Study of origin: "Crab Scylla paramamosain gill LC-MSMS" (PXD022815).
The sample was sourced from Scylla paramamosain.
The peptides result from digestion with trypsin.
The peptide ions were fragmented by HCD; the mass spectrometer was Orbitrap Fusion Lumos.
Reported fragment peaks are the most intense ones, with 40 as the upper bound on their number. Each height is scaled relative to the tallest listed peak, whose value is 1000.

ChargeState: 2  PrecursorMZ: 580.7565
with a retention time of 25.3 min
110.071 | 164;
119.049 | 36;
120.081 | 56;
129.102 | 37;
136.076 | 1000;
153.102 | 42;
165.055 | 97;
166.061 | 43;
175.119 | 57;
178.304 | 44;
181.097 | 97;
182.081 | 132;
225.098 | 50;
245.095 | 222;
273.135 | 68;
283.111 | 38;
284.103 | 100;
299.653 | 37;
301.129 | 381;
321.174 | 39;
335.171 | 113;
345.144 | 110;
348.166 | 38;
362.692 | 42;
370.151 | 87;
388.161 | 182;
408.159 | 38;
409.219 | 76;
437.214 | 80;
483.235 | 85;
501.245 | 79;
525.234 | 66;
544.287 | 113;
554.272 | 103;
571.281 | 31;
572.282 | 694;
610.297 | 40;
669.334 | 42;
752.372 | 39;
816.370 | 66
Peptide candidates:
#1 YHSLAPM(+15.99)YY - confident, 99%
Intensity explained: 80%; Bonds covered: 7 of 8; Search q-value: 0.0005; Protein match: small monomeric GTPase (O3P69_009528, A0AAW0STW1); Location: 82-90; Specificity: one end was not made by the enzyme; Residues whose order the peaks leave open: Y1-H2
Fragment matches: 110.071 is immonium H | 136.076 is immonium Y | 182.081 is y1 | 225.098 is int. HS | 245.095 is int. PM(+15.99) | 273.135 is a2 | 301.129 is b2 | 335.171 is b6++ | 345.144 is y2 | 370.151 is b3-H2O | 388.161 is b3 | 408.159 is int. PM(+15.99)Y | 409.219 is int. HSLA | 483.235 is b4-H2O | 501.245 is b4 | 525.234 is y4-CH4SO | 544.287 is a5 | 554.272 is b5-H2O | 572.282 is b5 | 669.334 is b6 | 752.372 is b7-CH4SO | 816.370 is b7